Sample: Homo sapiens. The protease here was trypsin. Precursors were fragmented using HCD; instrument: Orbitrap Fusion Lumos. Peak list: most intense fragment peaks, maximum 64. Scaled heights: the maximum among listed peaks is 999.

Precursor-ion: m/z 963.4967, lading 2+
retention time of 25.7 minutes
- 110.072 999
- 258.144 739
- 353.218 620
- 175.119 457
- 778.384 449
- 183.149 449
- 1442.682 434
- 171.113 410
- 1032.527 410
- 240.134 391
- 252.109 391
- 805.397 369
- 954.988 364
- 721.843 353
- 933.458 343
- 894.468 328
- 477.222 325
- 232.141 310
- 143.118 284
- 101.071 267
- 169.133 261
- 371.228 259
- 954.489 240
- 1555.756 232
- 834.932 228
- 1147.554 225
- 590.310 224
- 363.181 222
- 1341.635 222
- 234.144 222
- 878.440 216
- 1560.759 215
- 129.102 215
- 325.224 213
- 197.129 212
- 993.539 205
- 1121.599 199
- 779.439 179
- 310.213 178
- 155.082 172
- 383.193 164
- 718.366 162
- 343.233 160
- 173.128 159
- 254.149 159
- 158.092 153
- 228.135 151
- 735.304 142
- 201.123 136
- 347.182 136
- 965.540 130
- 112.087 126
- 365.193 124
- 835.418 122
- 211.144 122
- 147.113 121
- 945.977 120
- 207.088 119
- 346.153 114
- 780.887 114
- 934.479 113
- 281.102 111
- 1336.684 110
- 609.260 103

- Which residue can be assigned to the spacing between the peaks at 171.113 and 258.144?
  It works out to 87.031, which fits serine (S) (residue mass 87.032).

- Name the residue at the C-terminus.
  Arginine [R].

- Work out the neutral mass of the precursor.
  By the relation M = (m/z − 1.00728) × 2, M is 1924.979 Da.

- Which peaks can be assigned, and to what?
  101.071	immonium Q
110.072	immonium H
112.087	immonium R-NH3
143.118	a2
158.092	y1-NH3
171.113	b2
173.128	internal LS-CO
175.119	y1
201.123	internal LS
228.135	internal VQ
232.141	y2
240.134	b3-H2O
258.144	b3
343.233	a4
346.153	y3-NH3
353.218	b4-H2O
363.181	y3
371.228	b4
477.222	y4
590.310	y5
718.366	y6
721.843	y12++
778.384	y13++
779.439	b7
805.397	y7
834.932	y14++
878.440	y15++
894.468	b8
933.458	y8
954.489	precursor-H2O++
954.988	precursor-NH3++
965.540	a9
993.539	b9
1032.527	y9
1121.599	b10
1147.554	y10
1336.684	b12
1341.635	y11
1442.682	y12
1555.756	y13

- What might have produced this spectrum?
  GLSILTH(cam)DVQSQLNMGR
Confidence: very likely

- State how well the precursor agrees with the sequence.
  The mass error is 0.0 ppm, as the calculated m/z is 963.4967.

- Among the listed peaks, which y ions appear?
  y1, y2, y3, y4, y5, y6, y7, y8, y9, y10, y11, y12, y13, y14 and y15.